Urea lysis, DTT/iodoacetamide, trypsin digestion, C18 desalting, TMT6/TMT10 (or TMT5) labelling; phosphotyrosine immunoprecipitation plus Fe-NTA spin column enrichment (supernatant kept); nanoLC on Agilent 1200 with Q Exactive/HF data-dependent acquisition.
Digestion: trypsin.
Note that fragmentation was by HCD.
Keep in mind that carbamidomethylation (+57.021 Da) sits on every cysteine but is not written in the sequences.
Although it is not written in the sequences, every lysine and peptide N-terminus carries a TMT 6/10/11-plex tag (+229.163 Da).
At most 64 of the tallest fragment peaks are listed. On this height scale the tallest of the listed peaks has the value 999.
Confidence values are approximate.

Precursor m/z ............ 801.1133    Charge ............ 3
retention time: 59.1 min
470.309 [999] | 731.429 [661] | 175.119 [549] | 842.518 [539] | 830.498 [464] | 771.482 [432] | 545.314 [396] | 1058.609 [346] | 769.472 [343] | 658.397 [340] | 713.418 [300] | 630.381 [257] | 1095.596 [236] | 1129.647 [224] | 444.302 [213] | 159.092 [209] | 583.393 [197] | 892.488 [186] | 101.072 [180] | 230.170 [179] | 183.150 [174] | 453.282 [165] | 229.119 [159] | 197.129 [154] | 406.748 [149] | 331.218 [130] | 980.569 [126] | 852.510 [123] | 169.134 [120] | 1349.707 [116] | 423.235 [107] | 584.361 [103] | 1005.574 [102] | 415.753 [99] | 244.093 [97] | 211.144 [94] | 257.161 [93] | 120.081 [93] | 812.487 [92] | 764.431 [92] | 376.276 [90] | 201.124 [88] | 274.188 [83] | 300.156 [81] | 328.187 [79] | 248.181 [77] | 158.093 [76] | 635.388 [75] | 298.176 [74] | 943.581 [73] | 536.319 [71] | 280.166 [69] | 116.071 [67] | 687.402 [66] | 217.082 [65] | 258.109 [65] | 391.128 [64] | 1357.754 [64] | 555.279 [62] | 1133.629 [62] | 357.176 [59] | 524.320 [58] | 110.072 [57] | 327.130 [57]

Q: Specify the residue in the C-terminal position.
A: The residue is arginine (R).

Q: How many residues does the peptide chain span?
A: It has 18 residues.

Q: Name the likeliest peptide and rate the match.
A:
1. TLWTVLDAIDQM[Oxidation]WLPVVR 99%

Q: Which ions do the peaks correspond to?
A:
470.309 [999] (y4) | 731.429 [661] (b4) | 175.119 [549] (y1) | 842.518 [539] (?) | 830.498 [464] (b5) | 771.482 [432] (?) | 545.314 [396] (?) | 1058.609 [346] (b7) | 769.472 [343] (y6) | 658.397 [340] (?) | 713.418 [300] (b4-H2O) | 630.381 [257] (b3) | 1095.596 [236] (y9-CH4SO) | 1129.647 [224] (b8) | 444.302 [213] (b2) | 159.092 [209] (W immonium) | 583.393 [197] (y5) | 892.488 [186] (?) | 101.072 [180] (Q immonium) | 230.170 [179] (cleaved tag) | 183.150 [174] (internal-LP-CO) | 453.282 [165] (y4-NH3) | 229.119 [159] (internal-LD) | 197.129 [154] (internal-PV) | 406.748 [149] (?) | 331.218 [130] (b1) | 980.569 [126] (y8-CH4SO) | 852.510 [123] (y7-CH4SO) | 169.134 [120] (internal-PV-CO) | 1349.707 [116] (?) | 423.235 [107] (?) | 584.361 [103] (?) | 1005.574 [102] (?) | 415.753 [99] (?) | 244.093 [97] (internal-DQ) | 211.144 [94] (internal-LP) | 257.161 [93] (y2-NH3) | 120.081 [93] (?) | 812.487 [92] (b5-H2O) | 764.431 [92] (?) | 376.276 [90] (?) | 201.124 [88] (internal-TV) | 274.188 [83] (y2) | 300.156 [81] (internal-LDA) | 328.187 [79] (internal-VLD) | 248.181 [77] (?) | 158.093 [76] (y1-NH3) | 635.388 [75] (?) | 298.176 [74] (?) | 943.581 [73] (b6) | 536.319 [71] (?) | 280.166 [69] (?) | 116.071 [67] (?) | 687.402 [66] (?) | 217.082 [65] (?) | 258.109 [65] (?) | 391.128 [64] (internal-DQM[Oxidation]) | 1357.754 [64] (b10) | 555.279 [62] (?) | 1133.629 [62] (?) | 357.176 [59] (internal-IDQ) | 524.320 [58] (?) | 110.072 [57] (?) | 327.130 [57] (?)

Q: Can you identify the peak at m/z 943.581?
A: m/z 943.581: b6, the first 6 residues (TLWTVL), charge 1+.

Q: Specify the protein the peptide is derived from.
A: Probable phosphoglycerate mutase 4 (PGAM4, Q8N0Y7), residues 66 to 83 (not unique: other genes encoding it, 1).

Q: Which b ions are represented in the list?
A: b1, b2, b3, b4, b5, b6, b7, b8 and b10.